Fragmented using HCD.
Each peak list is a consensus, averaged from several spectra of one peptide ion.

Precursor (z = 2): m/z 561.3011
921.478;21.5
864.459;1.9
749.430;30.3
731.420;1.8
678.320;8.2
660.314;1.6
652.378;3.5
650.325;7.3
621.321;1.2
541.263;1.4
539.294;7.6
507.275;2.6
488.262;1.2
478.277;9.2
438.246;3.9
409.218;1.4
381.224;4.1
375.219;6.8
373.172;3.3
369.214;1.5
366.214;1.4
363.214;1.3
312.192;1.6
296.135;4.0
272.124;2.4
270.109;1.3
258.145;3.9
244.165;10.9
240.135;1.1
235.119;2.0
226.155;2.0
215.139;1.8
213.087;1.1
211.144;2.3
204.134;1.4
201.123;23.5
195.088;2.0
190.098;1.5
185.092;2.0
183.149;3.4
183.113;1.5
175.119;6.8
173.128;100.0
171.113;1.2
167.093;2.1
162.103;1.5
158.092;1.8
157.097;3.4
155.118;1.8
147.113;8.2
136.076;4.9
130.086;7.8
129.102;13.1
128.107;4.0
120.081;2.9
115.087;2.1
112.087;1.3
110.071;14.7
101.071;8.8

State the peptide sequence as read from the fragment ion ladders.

The precursor at m/z 561.3011, charge 2+, has a neutral mass of 1120.588 Da.

From a start of water plus a proton (19.018), the y ions read from the C-terminal end:
y1 147.113: +128.095 = K
y2 244.165: +97.052 = P
y3 381.224: +137.059 = H
y4 438.246: +57.022 = G
y5 539.294: +101.048 = T
y6 652.378: +113.084 = L/I
y7 749.430: +97.052 = P
y8 864.459: +115.029 = D
y9 921.478: +57.019 = G
MH+ minus the last y ion: 200.12 = a gap consistent with L/I + S, or T + V

b series, N-terminal end first, starting from the mass of a proton (1.007):
b2 201.123: +200.116 = a gap consistent with L/I + S, or T + V
b3 258.145: +57.022 = G
b4 373.172: +115.027 = D

These steps get as far as {200.116}GDPLTGHPK, leaving the gaps open. Read L as L or I.

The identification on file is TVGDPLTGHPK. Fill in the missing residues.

200.116: TV, 200.116 by calculation
Its calculated mass is 1120.588 Da, and the precursor gives 1120.588.

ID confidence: 99%
Assignments: immonium H 110.071; y1-H2O 129.102; y1-NH3 130.086; y1 147.113; internal VG 157.097; internal GH-CO 167.093; a2 173.128; b2-H2O 183.113; internal PL-CO 183.149; internal DP-CO 185.092; internal GH 195.088; b2 201.123; internal PL 211.144; internal DP 213.087; internal LT 215.139; y2-H2O 226.155; internal HP 235.119; b3-H2O 240.135; y2 244.165; b3 258.145; internal GDP 270.109; internal VGD 272.124; internal TGH 296.135; internal PLT 312.192; y3-H2O 363.214; y7-H2O^2+ 366.214; internal PLTG 369.214; b4 373.172; y7^2+ 375.219; y3 381.224; internal LTGH 409.218; y4 438.246; y5 539.294; y6 652.378; y7-H2O 731.420; y7 749.430; y8 864.459; y9 921.478